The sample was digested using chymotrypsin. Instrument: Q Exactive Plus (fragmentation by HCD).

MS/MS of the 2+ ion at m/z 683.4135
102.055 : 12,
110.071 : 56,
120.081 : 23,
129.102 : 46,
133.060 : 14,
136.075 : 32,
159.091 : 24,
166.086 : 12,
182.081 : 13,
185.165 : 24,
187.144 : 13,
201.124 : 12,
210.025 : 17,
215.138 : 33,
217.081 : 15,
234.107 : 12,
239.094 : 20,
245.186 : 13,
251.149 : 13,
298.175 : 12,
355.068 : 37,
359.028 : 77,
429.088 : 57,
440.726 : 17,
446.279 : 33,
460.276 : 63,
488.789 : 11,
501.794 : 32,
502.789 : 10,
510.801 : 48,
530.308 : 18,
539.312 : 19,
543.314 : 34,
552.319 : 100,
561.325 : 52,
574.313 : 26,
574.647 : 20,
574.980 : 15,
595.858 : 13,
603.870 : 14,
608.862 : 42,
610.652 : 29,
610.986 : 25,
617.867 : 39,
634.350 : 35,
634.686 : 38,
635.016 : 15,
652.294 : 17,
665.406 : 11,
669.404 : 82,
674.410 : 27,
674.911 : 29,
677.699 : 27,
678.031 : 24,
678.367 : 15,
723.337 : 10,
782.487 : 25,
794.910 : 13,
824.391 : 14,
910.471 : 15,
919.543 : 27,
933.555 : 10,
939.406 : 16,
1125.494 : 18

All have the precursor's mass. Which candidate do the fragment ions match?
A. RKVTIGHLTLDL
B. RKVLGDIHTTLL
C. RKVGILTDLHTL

Answer: B
b and y ions that find a matching peak: 1 for A, 8 for B and 1 for C.

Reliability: highly likely
Fragment matches: 110.071 Imm-H | 245.186 y2 | 460.276 b8^2+ | 501.794 b9-H2O^2+ | 510.801 b9^2+ | 552.319 b10-H2O^2+ | 561.325 b10^2+ | 608.862 b11-H2O^2+ | 617.867 b11^2+ | 669.404 b6 | 674.410 parent-H2O^2+ | 674.911 parent-H2O^2+ isotope | 782.487 b7 | 919.543 b8